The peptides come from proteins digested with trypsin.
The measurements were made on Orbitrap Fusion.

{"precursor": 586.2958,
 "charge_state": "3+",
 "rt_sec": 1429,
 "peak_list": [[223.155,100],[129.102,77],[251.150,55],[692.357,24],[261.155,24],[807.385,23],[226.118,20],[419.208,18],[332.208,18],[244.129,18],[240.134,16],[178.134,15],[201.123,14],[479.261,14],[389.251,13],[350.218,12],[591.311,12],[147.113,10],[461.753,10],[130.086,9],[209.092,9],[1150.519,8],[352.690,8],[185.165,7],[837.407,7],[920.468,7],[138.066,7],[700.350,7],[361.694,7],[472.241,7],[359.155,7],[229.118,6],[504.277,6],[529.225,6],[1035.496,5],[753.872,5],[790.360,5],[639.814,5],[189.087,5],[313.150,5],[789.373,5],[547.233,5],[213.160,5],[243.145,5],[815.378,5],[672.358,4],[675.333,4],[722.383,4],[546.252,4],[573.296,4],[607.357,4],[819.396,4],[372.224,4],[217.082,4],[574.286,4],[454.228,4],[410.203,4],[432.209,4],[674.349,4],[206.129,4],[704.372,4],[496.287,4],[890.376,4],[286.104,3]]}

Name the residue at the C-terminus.
Lysine [K].

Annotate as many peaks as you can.
y1-H2O (129.102); y1-NH3 (130.086); y1 (147.113); int. IV-CO (185.165); int. TS (189.087); int. VE-CO (201.123); int. IV (213.160); int. DT (217.082); a2 (223.155); int. VE (229.118); b4 2+ (240.134); y2-H2O (243.145); y2-NH3 (244.129); b2 (251.150); y2 (261.155); b3-H2O (332.208); b3 (350.218); b6-H2O 2+ (352.690); int. KDD (359.155); b6 2+ (361.694); y3-NH3 (372.224); y3 (389.251); b7-H2O 2+ (410.203); b7 2+ (419.208); int. TSDK (432.209); int. VEKD (472.241); b4 (479.261); y4 (504.277); y5-H2O (573.296); y5-NH3 (574.286); y5 (591.311); b5 (607.357); y11 2+ (639.814); y6-H2O (674.349); y6-NH3 (675.333); y6 (692.357); b6-H2O (704.372); b6 (722.383); y13 2+ (753.872); y7-H2O (789.373); y7-NH3 (790.360); y7 (807.385); b7-H2O (819.396); b7 (837.407); y8 (920.468); y9 (1035.496); y10 (1150.519)

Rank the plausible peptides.
  HIVEKDDLDTSDKNK (almost certain, 99%)